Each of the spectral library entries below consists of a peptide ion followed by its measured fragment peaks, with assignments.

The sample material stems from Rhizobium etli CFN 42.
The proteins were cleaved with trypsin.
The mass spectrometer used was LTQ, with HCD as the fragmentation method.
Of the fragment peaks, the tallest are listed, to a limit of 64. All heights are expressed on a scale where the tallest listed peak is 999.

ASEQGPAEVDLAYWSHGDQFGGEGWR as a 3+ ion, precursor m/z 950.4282
• 129.0667: 170
• 129.1109: 262
• 141.0667: 196 [b2-H2O]
• 159.0775: 167 [b2]
• 159.0924: 135 [imm. W]
• 175.1199: 261 [y1]
• 178.2628: 754
• 186.0883: 131 [internal QG]
• 199.0724: 192 [internal SE-H2O]
• 217.0830: 150 [internal SE]
• 240.0992: 340 [internal EQ-H2O]
• 258.1098: 248 [internal EQ]
• 266.1150: 180
• 270.1099: 445 [b3-H2O]
• 288.1205: 119 [b3]
• 298.1414: 332 [internal PAE]
• 300.1575: 109 [internal AEV]
• 305.1470: 270
• 337.1524: 137
• 345.1414: 175 [internal SEQ]
• 355.1619: 127 [internal GPAE]
• 397.2097: 134 [internal PAEV]
• 412.1485: 107
• 418.2217: 210 [y3]
• 455.1915: 143 [b5-H2O]
• 466.1962: 149
• 473.2019: 144 [b5]
• 512.2363: 172 [internal PAEVD]
• 623.2769: 187 [y11++]
• 661.3082: 230 [y6]
• 666.7917: 121 [y12++]
• 759.8321: 171 [y13++]
• 793.3666: 151
• 808.3773: 131 [y7]
• 841.3594: 143 [y14++]
• 841.8658: 253 [y14++ M+1]
• 849.0528: 133
• 876.8842: 260 [y15++]
• 933.4237: 248 [y16++]
• 933.9277: 391 [y16++ M+1]
• 936.4352: 441 [y8]
• 990.9371: 423 [y17++]
• 1000.9791: 211
• 1040.4724: 384 [y18++]
• 1040.9731: 562 [y18++ M+1]
• 1051.4619: 140 [y9]
• 1096.4865: 115 [y19-NH3++]
• 1104.9979: 249 [y19++]
• 1105.4980: 412 [y19++ M+1]
• 1108.4847: 841 [y10]
• 1141.0116: 196
• 1189.0404: 458 [y21++]
• 1189.5425: 873 [y21++ M+1]
• 1217.5514: 559 [y22++]
• 1218.0532: 999 [y22++ M+1]
• 1241.1168: 114
• 1245.5442: 486 [y11]
• 1273.0760: 172 [y23-NH3++]
• 1273.5664: 330
• 1332.5776: 811 [y12]
• 1518.6561: 439 [y13]
• 1681.7170: 302 [y14]
• 1752.7509: 128 [y15]
• 1753.7577: 172 [y15 M+1]
Assignment confidence: confident

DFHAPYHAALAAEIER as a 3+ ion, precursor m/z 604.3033
• 110.0719: 222 [imm. H]
• 120.0814: 96 [imm. F]
• 129.1108: 534
• 136.0764: 48 [imm. Y]
• 155.1188: 47
• 175.1198: 267 [y1]
• 178.2600: 306
• 178.2699: 122
• 183.1496: 55
• 185.0931: 88
• 213.0879: 94
• 229.1193: 48
• 232.1415: 49
• 326.1721: 47
• 362.2263: 75
• 400.1635: 61 [b3]
• 420.6945: 103
• 434.6926: 86 [b7++]
• 470.2117: 107 [b8++]
• 505.7295: 104 [b9++]
• 517.2736: 72
• 555.2204: 64
• 567.3459: 66
• 571.7836: 49
• 574.8458: 90
• 575.3505: 999
• 585.3566: 87
• 586.3527: 81
• 587.3364: 87
• 617.3275: 77 [y5]
• 625.8627: 59
• 653.3462: 64 [internal PYHAAL]
• 669.3792: 54
• 676.3425: 64
• 677.3026: 47
• 688.3635: 144 [y6]
• 703.3417: 66
• 706.3750: 47 [y13++]
• 709.9103: 49
• 710.8019: 90
• 724.3849: 107
• 731.3141: 53 [b6]
• 741.4556: 107
• 742.7998: 107
• 758.3793: 52
• 775.3771: 57
• 776.4288: 206
• 784.9393: 215
• 790.3696: 81
• 791.3732: 107
• 801.4495: 118 [y7]
• 813.3874: 61
• 831.9252: 79
• 837.4674: 97
• 854.5460: 65
• 872.4896: 139 [y8]
• 895.4455: 53
• 904.4164: 84
• 905.4209: 126
• 912.4554: 70
• 943.5277: 117 [y9]
• 958.4644: 55
• 966.5119: 105
• 967.6041: 69
Assignment confidence: confident

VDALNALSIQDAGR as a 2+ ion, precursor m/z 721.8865
• 110.0720: 120
• 120.0815: 43
• 129.1110: 53
• 157.1345: 49 [internal AL-CO]
• 169.0982: 33
• 175.1200: 77 [y1]
• 178.2582: 32
• 178.2683: 44
• 183.1502: 56
• 185.1296: 32 [internal AL]
• 187.1089: 38 [a2]
• 209.1044: 50
• 211.1452: 67
• 215.1039: 282 [b2]
• 228.1354: 51 [internal LN]
• 232.1417: 56 [y2]
• 286.1413: 562 [b3]
• 299.1729: 120 [internal ALN]
• 300.1572: 51 [internal DAL]
• 303.1792: 188 [y3]
• 353.2203: 65
• 355.1628: 28
• 370.2101: 53 [internal ALNA]
• 371.2316: 67 [a4]
• 398.2204: 60
• 399.2252: 60 [b4]
• 400.1847: 31
• 414.2008: 43 [internal DALN]
• 418.2067: 91 [y4]
• 438.2731: 33
• 458.2382: 65
• 468.2119: 33
• 468.2483: 66
• 471.2224: 30
• 485.2383: 107
• 496.2427: 121 [b5-NH3]
• 513.2690: 34 [b5]
• 539.2849: 61
• 546.2659: 182 [y5]
• 567.2801: 80 [b6-NH3]
• 584.3045: 89 [b6]
• 656.3417: 37
• 659.3506: 236 [y6]
• 746.3829: 999 [y7]
• 748.3988: 122
• 771.4312: 39
• 771.9323: 46
• 832.3809: 85
• 839.9617: 34
• 859.4677: 793 [y8]
• 930.5052: 552 [y9]
• 955.4877: 68
• 998.5441: 48
• 1005.5062: 64
• 1026.5376: 31 [y10-H2O]
• 1027.5232: 102 [y10-NH3]
• 1036.5470: 31
• 1044.5486: 932 [y10]
• 1133.5664: 62
• 1140.6064: 29
• 1157.6338: 144 [y11]
• 1228.6718: 72 [y12]
• 1232.6371: 56
• 1343.6982: 32 [y13]
Assignment confidence: confident